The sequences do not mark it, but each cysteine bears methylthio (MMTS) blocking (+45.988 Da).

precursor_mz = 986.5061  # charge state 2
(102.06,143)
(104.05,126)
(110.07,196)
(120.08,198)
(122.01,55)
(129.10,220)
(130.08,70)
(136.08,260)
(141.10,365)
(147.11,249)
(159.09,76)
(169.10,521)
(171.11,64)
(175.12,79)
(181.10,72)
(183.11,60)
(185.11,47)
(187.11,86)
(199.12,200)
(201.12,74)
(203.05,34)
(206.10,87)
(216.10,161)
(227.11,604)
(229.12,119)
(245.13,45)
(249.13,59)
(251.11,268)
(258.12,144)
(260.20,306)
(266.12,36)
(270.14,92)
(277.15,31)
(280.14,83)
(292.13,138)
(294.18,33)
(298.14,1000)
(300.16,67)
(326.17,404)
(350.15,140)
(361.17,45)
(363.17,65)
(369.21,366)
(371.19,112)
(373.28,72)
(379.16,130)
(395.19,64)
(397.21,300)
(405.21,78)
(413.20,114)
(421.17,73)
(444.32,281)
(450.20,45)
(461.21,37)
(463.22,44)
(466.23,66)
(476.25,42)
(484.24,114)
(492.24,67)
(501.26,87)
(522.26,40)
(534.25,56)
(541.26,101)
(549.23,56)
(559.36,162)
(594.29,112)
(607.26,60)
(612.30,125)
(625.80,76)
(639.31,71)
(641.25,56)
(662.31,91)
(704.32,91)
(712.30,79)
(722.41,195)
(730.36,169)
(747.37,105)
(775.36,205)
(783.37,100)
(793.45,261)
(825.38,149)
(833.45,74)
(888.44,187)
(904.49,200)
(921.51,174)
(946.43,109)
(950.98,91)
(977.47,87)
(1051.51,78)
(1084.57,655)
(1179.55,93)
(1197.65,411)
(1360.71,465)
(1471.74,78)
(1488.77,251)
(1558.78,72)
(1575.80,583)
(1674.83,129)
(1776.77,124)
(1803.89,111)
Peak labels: 102.06 [Imm-E]; 136.08 [Imm-Y]; 141.10 [a2]; 147.11 [y1]; 169.10 [b2]; 187.11 [internal VS]; 201.12 [internal EV-CO]; 216.10 [internal SQ]; 229.12 [internal EV]; 260.20 [y2]; 270.14 [a3]; 277.15 [internal YI]; 292.13 [internal QY]; 298.14 [b3]; 300.16 [internal DAI]; 326.17 [internal PEV]; 363.17 [internal YQA]; 369.21 [a4]; 373.28 [y3]; 379.16 [internal SQY]; 397.21 [b4]; 405.21 [internal QYI]; 413.20 [internal PEVS]; 421.17 [internal AYDA]; 444.32 [y4]; 463.22 [internal YDAI]; 466.23 [b5-H2O]; 476.25 [internal IYQA]; 484.24 [b5]; 541.26 [internal PEVSQ]; 559.36 [y5]; 594.29 [b6-H2O]; 612.30 [b6]; 704.32 [internal PEVSQY]; 722.41 [y6]; 747.37 [a7]; 775.36 [b7]; 793.45 [y7]; 888.44 [b8]; 904.49 [y8-NH3]; 921.51 [y8]; 950.98 [y16++]; 1051.51 [b9]; 1084.57 [y9]; 1179.55 [b10]; 1197.65 [y10]; 1360.71 [y11]; 1471.74 [y12-NH3]; 1488.77 [y12]; 1558.78 [y13-NH3]; 1575.80 [y13]; 1803.89 [y15]
Peptide: APEVSQYIYQAYDAILK
Assignment confidence: 0.99
Elemental formula: C92H138N20O28
Precursor error: -0.7 ppm
From protein: AP complex subunit beta (AP2B1, A0A8V1ALB1)
Taxon: Gallus gallus
Stretches of unproven order: none

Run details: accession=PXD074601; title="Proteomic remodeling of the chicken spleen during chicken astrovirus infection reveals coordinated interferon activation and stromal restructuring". The biological material was derived from Gallus gallus. The sample: strain: specific-pathogen-free White Leghorn; material: spleen; time: 4 days post-infection. The enzyme used for digestion was trypsin. The spectra were recorded on Q Exactive.